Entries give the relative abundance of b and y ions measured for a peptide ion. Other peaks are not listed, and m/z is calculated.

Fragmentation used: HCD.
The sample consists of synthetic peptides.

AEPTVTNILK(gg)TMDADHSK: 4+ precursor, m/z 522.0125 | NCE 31
147.1128,27% y1
201.0870,100% b2
234.1448,14% y2
279.1375,8% y5^2
336.6510,6% y6^2
371.2037,21% y3
402.1713,7% y7^2
420.5398,9% y10^3
452.6951,20% y8^2
458.2345,7% y11^3
486.2307,10% y4
496.2488,11% y12^3
557.2678,27% y5
573.7640,88% y9^2
628.9877,71% y16^3
630.3061,73% y10^2
672.2947,53% y6
686.8481,20% y11^2
743.8696,20% y12^2
794.3934,32% y13^2
803.3352,40% y7
843.9276,28% y14^2
894.4515,24% y15^2
904.3829,84% y8
1146.5208,22% y9
1259.6049,8% y10

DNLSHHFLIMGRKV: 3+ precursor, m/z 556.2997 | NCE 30
118.0863,12% y1
230.0771,80% b2
295.6758,14% y5^2
343.1612,14% b3
352.2178,16% y6^2
426.1934,49% b7^2
459.3038,35% y4
482.7354,43% b8^2
539.2775,18% b9^2
550.8235,35% y9^2
590.3443,100% y5
619.3530,33% y10^2
662.8690,90% y11^2
703.4283,84% y6
704.3110,22% b6
719.4110,53% y12^2
816.5124,39% y7
851.3795,12% b7
963.5808,20% y8
964.4636,12% b8

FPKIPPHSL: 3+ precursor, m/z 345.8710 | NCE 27
110.0706,22% Imm-H
132.1019,13% y1
219.1339,9% y2
245.1284,8% b2
275.6528,12% y5^2
356.1928,29% y3
373.2234,25% b3
444.7687,11% y8^2
453.2456,42% y4
486.3075,40% b4
550.2984,100% y5
663.3824,12% y6
791.4774,5% y7

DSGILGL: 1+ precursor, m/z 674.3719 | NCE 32
132.1019,7% y1
189.1234,12% y2
203.0663,6% b2
260.0877,68% b3
302.2074,25% y3
373.1718,100% b4
486.2558,6% b5
543.2773,10% b6

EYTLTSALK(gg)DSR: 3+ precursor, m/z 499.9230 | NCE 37
175.1190,13% y1
262.1510,100% y2
293.1132,6% b2
310.1616,4% y4^2
366.7036,15% y5^2
377.1779,55% y3
394.1609,3% b3
402.2221,7% y6^2
445.7382,7% y7^2
496.2620,7% y8^2
619.3158,76% y4
732.3999,53% y5
803.4370,46% y6
890.4690,57% y7
991.5167,53% y8

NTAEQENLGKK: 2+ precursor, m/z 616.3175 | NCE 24
147.1128,25% y1
216.0979,84% b2
275.2078,10% y2
287.1350,18% b3
332.2292,15% y3
416.1776,16% b4
445.3133,6% y4
473.2536,7% y8^2
508.7722,66% y9^2
559.2960,59% y10^2
559.3562,17% y5
673.2787,11% b6
688.3988,17% y6
787.3217,5% b7
816.4574,37% y7
900.4058,7% b8
945.5000,72% y8
1016.5371,100% y9

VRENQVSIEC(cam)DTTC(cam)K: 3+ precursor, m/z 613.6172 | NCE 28
147.1128,6% y1
250.1348,4% b4^2
307.1435,15% y2
314.1641,29% b5^2
363.6983,8% b6^2
392.6518,8% y6^2
407.2143,27% b7^2
408.1911,13% y3
457.1731,4% y7^2
499.2623,10% b4
509.2388,17% y4
513.7151,10% y8^2
557.2312,2% y9^2
624.2657,27% y5
627.3209,100% b5
726.3893,35% b6
784.2964,65% y6
813.4213,42% b7
913.3390,92% y7
926.5054,23% b8
1026.4231,38% y8
1055.5480,10% b9
1113.4551,75% y9

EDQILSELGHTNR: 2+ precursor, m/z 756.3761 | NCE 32
175.1190,6% y1
245.0768,4% b2
289.1619,5% y2
373.1354,61% b3
390.2096,11% y3
486.2195,20% b4
513.7700,7% y9^2
527.2685,11% y4
570.3120,4% y10^2
584.2899,37% y5
599.3035,2% b5
634.3413,2% y11^2
697.3740,30% y6
826.4166,21% y7
913.4486,95% y8
1026.5327,100% y9
1139.6167,27% y10

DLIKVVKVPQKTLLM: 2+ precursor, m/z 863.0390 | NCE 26
229.1183,9% b2
263.1424,4% y2
342.2024,10% b3
470.2973,4% b4
477.2741,1% y4
569.3657,21% b5
605.3691,3% y5
624.9055,9% b11^2
668.4341,16% b6
675.4294,13% b12^2
692.4415,10% y12^2
731.9714,55% b13^2
748.9835,5% y13^2
788.5134,100% b14^2
796.5291,6% b7
805.5255,5% y14^2
830.4804,34% y7
895.5975,35% b8
929.5488,9% y8
1057.6438,9% y9
1120.7089,1% b10
1156.7123,10% y10
1248.8038,2% b11
1255.7806,6% y11
1383.8756,1% y12

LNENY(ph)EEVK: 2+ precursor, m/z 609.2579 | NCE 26
147.1128,39% y1
228.1343,100% b2
246.1812,33% y2
357.1768,22% b3
375.2238,12% y3
431.1731,4% y6^2
471.2198,4% b4
495.6944,14% y7^2
504.2664,20% y4
552.7159,95% y8^2
714.2495,6% b5
747.2961,49% y5
843.2921,4% b6
861.3390,92% y6
990.3816,85% y7
1071.4031,7% b8
1104.4246,58% y8

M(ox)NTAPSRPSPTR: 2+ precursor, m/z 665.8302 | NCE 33
175.1190,100% y1
262.0856,50% b2
363.1333,25% b3
484.7672,25% y9^2
557.3042,75% y5

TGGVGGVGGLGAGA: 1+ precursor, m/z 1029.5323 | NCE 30
147.0764,20% y2
218.1135,11% y3
275.1350,42% y4
315.1663,12% b4
372.1878,26% b5
388.2191,32% y5
429.2092,30% b6
445.2405,27% y6
502.2620,100% y7
528.2776,26% b7
585.2991,21% b8
601.3304,33% y8
642.3206,26% b9
658.3519,79% y9
755.4046,30% b10
812.4261,12% b11
814.4418,12% y11
871.4632,20% y12
883.4632,24% b12

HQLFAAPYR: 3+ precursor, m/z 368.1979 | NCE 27
175.1190,19% y1
218.1212,33% y3^2
253.6397,2% y4^2
263.6423,4% b4^2
266.1248,25% b2
338.1823,18% y2
379.2088,33% b3
435.2350,100% y3
506.2722,20% y4
526.2772,28% b4
577.3093,18% y5
597.3143,39% b5
668.3515,2% b6